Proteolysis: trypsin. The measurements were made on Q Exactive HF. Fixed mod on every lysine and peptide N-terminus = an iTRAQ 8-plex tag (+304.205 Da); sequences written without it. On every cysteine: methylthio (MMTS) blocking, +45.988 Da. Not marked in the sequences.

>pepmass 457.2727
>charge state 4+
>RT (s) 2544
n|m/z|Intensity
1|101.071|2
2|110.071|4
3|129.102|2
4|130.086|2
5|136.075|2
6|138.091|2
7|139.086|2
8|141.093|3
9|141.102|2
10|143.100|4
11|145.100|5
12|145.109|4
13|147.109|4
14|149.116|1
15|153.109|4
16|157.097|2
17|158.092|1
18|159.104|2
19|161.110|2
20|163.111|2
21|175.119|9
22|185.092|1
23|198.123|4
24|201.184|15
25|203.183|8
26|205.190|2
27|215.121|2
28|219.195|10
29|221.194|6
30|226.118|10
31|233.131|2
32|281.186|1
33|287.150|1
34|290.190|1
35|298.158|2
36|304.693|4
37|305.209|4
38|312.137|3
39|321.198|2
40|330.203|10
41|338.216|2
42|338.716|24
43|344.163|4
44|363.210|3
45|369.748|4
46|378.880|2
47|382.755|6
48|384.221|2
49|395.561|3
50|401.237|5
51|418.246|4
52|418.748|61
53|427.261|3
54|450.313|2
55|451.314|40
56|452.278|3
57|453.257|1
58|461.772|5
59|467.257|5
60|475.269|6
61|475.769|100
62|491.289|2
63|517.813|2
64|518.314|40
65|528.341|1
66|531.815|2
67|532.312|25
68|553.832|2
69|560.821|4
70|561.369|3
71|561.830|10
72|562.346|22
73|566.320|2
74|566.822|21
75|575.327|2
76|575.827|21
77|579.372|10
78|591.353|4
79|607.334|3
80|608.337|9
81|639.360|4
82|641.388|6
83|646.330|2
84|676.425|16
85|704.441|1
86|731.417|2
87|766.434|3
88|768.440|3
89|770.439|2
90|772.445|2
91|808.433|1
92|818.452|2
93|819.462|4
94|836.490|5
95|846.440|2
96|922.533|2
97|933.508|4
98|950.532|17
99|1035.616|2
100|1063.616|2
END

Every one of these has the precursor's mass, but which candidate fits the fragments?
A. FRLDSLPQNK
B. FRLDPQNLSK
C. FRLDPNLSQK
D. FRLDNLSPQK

D, i.e. FRLDNLSPQK. Counting the matched b and y ions gives 5 for A, 5 for B, 7 for C and 14 for D.

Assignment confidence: very high
Interpreted peaks: 451.314 is y1 | 579.372 is y2 | 290.190 is y2(2+) | 676.425 is y3 | 338.716 is y3(2+) | 452.278 is b1 | 304.693 is b2(2+) | 836.490 is b4 | 418.748 is b4(2+) | 950.532 is b5 | 475.769 is b5(2+) | 1063.616 is b6 | 532.312 is b6(2+) | 575.827 is b7(2+) | 562.346 is y2-NH3 | 330.203 is y3-NH3(2+) | 591.353 is b2-NH3 | 704.441 is b3-NH3 | 819.462 is b4-NH3 | 933.508 is b5-NH3 | 467.257 is b5-NH3(2+) | 566.822 is b7-H2O(2+) | 922.533 is a5 | 1035.616 is a6 | 157.097 is internal-SP-CO | 185.092 is internal-SP | 198.123 is internal-PQ-CO | 226.118 is internal-PQ | 101.071 is imm. Q | 305.209 is whole tag